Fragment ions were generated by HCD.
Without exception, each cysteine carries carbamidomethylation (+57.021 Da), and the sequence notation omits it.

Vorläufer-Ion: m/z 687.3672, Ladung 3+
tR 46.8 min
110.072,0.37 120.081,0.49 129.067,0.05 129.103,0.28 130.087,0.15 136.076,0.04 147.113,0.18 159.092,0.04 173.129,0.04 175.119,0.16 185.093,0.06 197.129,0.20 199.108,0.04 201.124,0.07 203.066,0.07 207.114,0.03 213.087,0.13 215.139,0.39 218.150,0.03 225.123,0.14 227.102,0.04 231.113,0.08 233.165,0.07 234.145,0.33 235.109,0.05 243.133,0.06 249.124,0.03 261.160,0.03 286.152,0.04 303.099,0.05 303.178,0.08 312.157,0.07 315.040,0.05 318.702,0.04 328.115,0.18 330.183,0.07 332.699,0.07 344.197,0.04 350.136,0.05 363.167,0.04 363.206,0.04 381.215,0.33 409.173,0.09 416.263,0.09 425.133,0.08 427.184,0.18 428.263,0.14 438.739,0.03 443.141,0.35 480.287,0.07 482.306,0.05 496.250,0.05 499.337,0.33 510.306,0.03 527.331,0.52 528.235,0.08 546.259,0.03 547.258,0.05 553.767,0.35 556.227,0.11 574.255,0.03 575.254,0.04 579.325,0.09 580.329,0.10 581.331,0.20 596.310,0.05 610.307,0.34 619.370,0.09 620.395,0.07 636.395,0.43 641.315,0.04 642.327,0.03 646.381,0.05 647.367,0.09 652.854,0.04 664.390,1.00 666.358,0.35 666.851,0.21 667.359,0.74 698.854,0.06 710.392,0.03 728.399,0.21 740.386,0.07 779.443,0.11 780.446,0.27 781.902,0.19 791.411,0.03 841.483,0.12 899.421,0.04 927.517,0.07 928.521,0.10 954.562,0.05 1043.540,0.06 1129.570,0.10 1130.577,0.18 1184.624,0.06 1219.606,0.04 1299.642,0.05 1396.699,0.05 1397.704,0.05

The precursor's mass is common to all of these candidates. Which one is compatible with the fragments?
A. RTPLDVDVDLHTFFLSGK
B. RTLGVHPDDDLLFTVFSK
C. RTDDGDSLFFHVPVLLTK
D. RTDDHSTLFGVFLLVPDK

The answer is B, RTLGVHPDDDLLFTVFSK.

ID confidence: 99%
Ions assigned: 110.072 Imm-H; 120.081 Imm-F; 129.103 y1-H2O; 130.087 y1-NH3; 147.113 y1; 173.129 int TV-CO; 185.093 int PD-CO; 197.129 int TL-H2O; 201.124 int TV; 207.114 int FS-CO; 213.087 int PD; 215.139 int TL; 231.113 int FT-H2O; 233.165 int LF-CO; 234.145 y2; 235.109 int FS; 249.124 int FT; 261.160 int LF; 328.115 int PDD; 332.699 b6²⁺; 363.206 y3-H2O; 381.215 y3; 428.263 b4; 438.739 b8²⁺; 443.141 int PDDD; 480.287 y4; 496.250 b9²⁺; 499.337 a5; 510.306 b5-NH3; 527.331 b5; 553.767 b10²⁺; 556.227 int PDDDL; 581.331 y5; 610.307 b11²⁺; 636.395 a6; 646.381 b6-H2O; 647.367 b6-NH3; 664.390 b6; 666.851 b12²⁺; 698.854 y12²⁺; 710.392 y6-H2O; 728.399 y6; 740.386 b13²⁺; 781.902 b14-H2O²⁺; 841.483 y7; 954.562 y8; 1184.624 y10; 1219.606 b11; 1299.642 y11; 1396.699 y12; 1397.704 y12 13C